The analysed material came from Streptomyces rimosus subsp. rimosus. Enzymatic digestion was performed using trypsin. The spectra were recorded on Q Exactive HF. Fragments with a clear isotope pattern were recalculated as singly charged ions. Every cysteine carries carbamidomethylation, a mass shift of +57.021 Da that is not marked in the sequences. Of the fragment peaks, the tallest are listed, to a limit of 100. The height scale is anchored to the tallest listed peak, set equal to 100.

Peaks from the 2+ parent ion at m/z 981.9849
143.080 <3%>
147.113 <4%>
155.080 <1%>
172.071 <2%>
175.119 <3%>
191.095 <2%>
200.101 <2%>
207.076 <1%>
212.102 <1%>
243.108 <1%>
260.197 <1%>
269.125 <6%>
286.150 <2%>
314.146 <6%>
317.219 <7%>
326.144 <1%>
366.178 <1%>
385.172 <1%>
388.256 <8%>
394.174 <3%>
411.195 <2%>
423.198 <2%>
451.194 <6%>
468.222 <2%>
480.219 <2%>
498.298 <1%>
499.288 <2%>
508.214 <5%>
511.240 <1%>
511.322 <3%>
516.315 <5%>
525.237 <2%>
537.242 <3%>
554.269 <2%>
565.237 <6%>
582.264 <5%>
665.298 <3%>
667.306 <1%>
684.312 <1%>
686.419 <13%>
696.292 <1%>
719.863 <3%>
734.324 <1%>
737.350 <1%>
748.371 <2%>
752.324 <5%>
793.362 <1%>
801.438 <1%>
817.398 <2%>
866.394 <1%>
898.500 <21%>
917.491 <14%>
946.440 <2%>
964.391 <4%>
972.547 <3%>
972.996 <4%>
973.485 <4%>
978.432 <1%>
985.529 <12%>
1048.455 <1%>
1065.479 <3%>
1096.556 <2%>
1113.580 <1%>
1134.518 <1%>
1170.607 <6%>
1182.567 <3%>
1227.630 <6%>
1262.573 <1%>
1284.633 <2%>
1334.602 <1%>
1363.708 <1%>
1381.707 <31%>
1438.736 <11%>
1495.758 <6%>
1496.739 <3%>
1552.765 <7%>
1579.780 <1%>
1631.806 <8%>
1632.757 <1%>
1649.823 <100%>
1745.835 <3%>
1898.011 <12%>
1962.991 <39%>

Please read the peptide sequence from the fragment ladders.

The precursor appears at m/z 981.9849 with charge 2+; its neutral mass is 1961.955 Da.

y ladder, read from the C-terminal end, beginning with water plus a proton (19.018):
y1 147.113: +128.095 = K
y2 260.197: +113.084 = L/I
y3 317.219: +57.022 = G
y4 388.256: +71.037 = A
y5 516.315: +128.059 = Q
y7 686.419: +170.104 = possibly A + V, or G + L/I
y8 801.438: +115.019 = D
y9 898.500: +97.062 = P
y10 985.529: +87.029 = S
y11 1113.580: +128.051 = Q
y12 1170.607: +57.027 = G
y13 1227.630: +57.023 = G
y14 1284.633: +57.003 = G
y(n) 1552.765: +268.132 = a stretch of undetermined residues
y(n) 1649.823: +97.058 = P
Subtracting the last y ion from MH+: 313.14 = a stretch of undetermined residues

b series from the N-terminal end, starting value H+ (1.007):
b2 143.080: +142.073 = a mass that would fit A + A
b3 200.101: +57.021 = G
b4 314.146: +114.045 = N
b5 411.195: +97.049 = P
b6 468.222: +57.027 = G
b7 525.237: +57.015 = G
b8 582.264: +57.027 = G
b(n) 793.362: +211.098 = possibly N + P
b(n) 978.432: +185.070 = possibly A + N, or G + Q
b(n) 1065.479: +87.047 = S

Between the cleavages of b 582.264 and y 1284.633, by the precursor mass: 97.07 = P

These singly charged ions give only part of the sequence: <142.073>GNPGGGPGGGQSPD<170.104>QAGLK. Read L as L or I.

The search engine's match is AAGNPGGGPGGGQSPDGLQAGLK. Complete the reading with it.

142.073 Da is AA, whose residues add up to 142.074.
170.104 Da is GL, whose residues add up to 170.106.
Whole peptide: calculated 1961.956 Da, measured 1961.955.

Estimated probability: 99%
Fragment ions:
147.113 y1
260.197 y2
317.219 y3
388.256 y4
516.315 y5
686.419 y7
801.438 y8
898.500 y9
985.529 y10
1113.580 y11
1170.607 y12
1227.630 y13
1284.633 y14
1381.707 y15
1438.736 y16
719.863 y16^2
1495.758 y17
748.371 y17^2
1552.765 y18
1649.823 y19
143.080 b2
200.101 b3
314.146 b4
411.195 b5
468.222 b6
525.237 b7
582.264 b8
793.362 b11
978.432 b13
1065.479 b14
499.288 y5-NH3
1096.556 y11-NH3
1363.708 y15-H2O
1631.806 y19-H2O
1745.835 y20-H2O
394.174 b5-NH3
451.194 b6-NH3
508.214 b7-NH3
565.237 b8-NH3
1048.455 b14-NH3
286.150 a4
554.269 a8
972.996 precursor-H2O^2
973.485 precursor-NH3^2
155.080 int(PG)
172.071 int(GN)
212.102 int(NP)
243.108 int(AGN)
269.125 int(GNP)
326.144 int(GNPG)
366.178 int(PGGGP)
423.198 int(PGGGPG)